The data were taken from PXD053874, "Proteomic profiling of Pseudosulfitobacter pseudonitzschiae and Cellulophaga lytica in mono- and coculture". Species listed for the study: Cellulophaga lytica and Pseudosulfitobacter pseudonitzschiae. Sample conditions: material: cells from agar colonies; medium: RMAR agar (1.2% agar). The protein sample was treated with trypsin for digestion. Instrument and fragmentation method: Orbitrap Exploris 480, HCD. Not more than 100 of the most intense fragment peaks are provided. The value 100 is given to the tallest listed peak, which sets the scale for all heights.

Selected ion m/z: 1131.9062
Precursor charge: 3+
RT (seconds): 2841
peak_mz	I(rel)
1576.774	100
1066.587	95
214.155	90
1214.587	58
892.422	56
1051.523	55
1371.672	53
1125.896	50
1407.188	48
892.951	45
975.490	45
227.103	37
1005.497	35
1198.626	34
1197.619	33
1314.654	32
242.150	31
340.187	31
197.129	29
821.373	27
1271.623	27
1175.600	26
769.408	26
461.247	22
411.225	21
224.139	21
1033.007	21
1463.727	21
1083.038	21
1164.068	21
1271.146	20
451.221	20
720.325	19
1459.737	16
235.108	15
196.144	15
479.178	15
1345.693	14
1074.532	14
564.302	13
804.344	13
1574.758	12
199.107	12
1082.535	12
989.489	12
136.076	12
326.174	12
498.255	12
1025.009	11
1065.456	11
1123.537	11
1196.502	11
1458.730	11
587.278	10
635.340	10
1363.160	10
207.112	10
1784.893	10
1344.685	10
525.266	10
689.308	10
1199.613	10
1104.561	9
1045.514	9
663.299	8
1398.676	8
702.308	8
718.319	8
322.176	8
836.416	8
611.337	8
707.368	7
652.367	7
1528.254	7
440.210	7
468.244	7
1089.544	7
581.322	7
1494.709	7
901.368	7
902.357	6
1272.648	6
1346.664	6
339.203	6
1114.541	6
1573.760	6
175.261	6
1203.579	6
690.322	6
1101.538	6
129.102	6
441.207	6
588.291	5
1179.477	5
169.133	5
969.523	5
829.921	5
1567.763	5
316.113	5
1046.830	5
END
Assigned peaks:
136.076  immonium Y
199.107  internal-PE-CO
214.155  a2
224.139  b2-H2O
227.103  internal-PE
242.150  b2
322.176  b3-NH3
339.203  b3
340.187  internal-LPE
411.225  internal-PELA
451.221  b4-NH3
461.247  y4
468.244  b4
525.266  internal-PELAN
564.302  b5-NH3
581.322  b5
635.340  b6-NH3
652.367  b6
663.299  y6
702.308  y7-H2O
720.325  y7
804.344  y8-NH3
821.373  y8
836.416  b8-NH3
892.422  y9
975.490  y19(2+)
1005.497  y10
1033.007  y20(2+)
1051.523  y30(3+)
1082.535  y21(2+)
1083.038  y21(2+) M+1
1101.538  b20-NH3(2+)
1104.561  y11
1125.896  parent-H2O(3+)
1164.068  y22(2+)
1175.600  y12
1214.587  y23(2+)
1271.146  y24(2+)
1314.654  y25(2+)
1363.160  y26-NH3(2+)
1371.672  y26(2+)
1398.676  y27-NH3(2+)
1407.188  y27(2+)
1458.730  b28-NH3(2+)
1463.727  y28(2+)
1494.709  y15
1528.254  y29(2+)
1567.763  y30-H2O(2+)
1574.758  b30(2+)
1576.774  y30(2+)
What it could be:
1) QLPELANSITYVDGRLEGFDAVIATGSDNTAR [0.99]
Modified residues: none; Molecular formula: C146H233N41O52; Mass error: +3.5 ppm; Bonds covered: 22 of 31; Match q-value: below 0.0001; Observed mass: 3392.697 Da